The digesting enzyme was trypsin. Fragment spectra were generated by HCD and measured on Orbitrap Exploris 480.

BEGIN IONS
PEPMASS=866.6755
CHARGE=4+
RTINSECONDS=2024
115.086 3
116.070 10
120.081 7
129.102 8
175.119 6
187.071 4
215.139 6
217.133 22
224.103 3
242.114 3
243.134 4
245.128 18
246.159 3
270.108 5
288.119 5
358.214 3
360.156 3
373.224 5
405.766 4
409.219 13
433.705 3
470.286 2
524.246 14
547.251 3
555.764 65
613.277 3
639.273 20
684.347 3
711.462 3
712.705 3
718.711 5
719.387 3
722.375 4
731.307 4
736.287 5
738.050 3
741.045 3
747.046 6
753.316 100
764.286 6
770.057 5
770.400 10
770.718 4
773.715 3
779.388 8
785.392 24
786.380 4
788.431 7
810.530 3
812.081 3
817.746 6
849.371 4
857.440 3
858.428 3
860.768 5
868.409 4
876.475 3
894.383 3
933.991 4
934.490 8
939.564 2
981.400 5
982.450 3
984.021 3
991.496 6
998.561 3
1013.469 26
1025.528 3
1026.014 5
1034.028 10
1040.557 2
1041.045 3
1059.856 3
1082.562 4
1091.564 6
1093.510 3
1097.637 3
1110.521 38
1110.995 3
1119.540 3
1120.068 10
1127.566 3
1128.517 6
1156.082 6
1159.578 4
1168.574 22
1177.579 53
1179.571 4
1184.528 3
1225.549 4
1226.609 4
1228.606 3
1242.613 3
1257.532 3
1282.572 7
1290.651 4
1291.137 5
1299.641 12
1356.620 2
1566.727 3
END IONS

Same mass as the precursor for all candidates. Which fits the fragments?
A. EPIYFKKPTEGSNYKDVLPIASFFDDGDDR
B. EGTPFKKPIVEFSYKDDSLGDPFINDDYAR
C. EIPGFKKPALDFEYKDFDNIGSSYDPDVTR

Option: B; peptide: EGTPFKKPIVEFSYKDDSLGDPFINDDYAR. In terms of matched b and y ions, the counts are 4 for A, 28 for B and 2 for C.

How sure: 0.99
Matched peaks: [(120.081, "imm(F)"), (175.119, "y1"), (187.071, "b2"), (217.133, "internal PF-CO"), (245.128, "internal PF"), (246.159, "y2"), (270.108, "b3-H2O"), (288.119, "b3"), (358.214, "internal PFI"), (360.156, "internal DPF"), (373.224, "internal PFK"), (409.219, "y3"), (433.705, "y7 2+"), (524.246, "y4"), (547.251, "y9-NH3 2+"), (555.764, "y9 2+"), (613.277, "y10 2+"), (639.273, "y5"), (722.375, "b13-NH3 2+"), (736.287, "y6-NH3"), (747.046, "b20 3+"), (753.316, "y6"), (785.392, "b21 3+"), (788.431, "b7"), (817.746, "b22 3+"), (849.371, "y7-NH3"), (876.475, "b15 2+"), (933.991, "b16 2+"), (934.490, "b16 2+ isotope"), (991.496, "b17 2+"), (998.561, "b9"), (1013.469, "y8"), (1026.014, "b18-H2O 2+"), (1082.562, "b19-H2O 2+"), (1091.564, "b19 2+"), (1097.637, "b10"), (1110.521, "y9"), (1110.995, "y19-NH3 2+"), (1120.068, "b20 2+"), (1168.574, "b21-H2O 2+"), (1177.579, "b21 2+"), (1225.549, "y10"), (1282.572, "y11"), (1291.137, "b23-NH3 2+"), (1299.641, "b23 2+")]